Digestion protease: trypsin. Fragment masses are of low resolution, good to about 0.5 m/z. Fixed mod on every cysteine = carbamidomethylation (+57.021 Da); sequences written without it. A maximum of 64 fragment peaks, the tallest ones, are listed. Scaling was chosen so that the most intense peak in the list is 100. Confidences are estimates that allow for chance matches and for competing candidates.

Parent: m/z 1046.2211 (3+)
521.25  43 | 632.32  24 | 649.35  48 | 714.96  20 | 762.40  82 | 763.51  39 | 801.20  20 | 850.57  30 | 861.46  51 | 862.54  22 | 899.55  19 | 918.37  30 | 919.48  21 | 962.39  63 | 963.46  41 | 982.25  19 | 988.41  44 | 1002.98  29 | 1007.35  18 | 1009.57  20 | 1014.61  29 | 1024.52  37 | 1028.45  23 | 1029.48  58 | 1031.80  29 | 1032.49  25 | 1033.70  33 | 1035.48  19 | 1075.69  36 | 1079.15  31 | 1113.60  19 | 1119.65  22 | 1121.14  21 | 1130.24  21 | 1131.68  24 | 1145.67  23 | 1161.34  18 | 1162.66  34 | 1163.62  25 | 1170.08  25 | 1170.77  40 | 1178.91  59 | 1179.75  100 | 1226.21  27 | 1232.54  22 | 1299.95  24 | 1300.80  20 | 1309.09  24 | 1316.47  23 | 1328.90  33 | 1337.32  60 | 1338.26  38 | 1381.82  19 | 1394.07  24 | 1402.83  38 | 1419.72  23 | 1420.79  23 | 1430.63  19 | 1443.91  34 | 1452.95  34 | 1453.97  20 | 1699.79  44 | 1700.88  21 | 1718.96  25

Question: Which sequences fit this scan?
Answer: TMTELQQSIVTTLATVQESLTVLQGMVSK
How sure: high

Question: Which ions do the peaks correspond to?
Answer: y5 (521.25), y6 (649.35), y7 (762.40), y8 (861.46), y9 (962.39), y10 (1075.69), y11 (1162.66), y13 (1419.72), y27^2+ (1452.95), b9 (1032.49), b10 (1131.68), b11 (1232.54), b18^2+ (988.41), b19^2+ (1031.80), b24^2+ (1309.09), b25^2+ (1337.32), y6-NH3 (632.32), y11-NH3 (1145.67), b10-H2O (1113.60), b16-H2O^2+ (850.57), b20-H2O^2+ (1079.15), y7 iso1 (763.51), y8 iso1 (862.54), y9 iso1 (963.46), y11 iso1 (1163.62), y13 iso1 (1420.79)

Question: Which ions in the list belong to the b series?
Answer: b9, b10, b11, b18, b19, b24 and b25.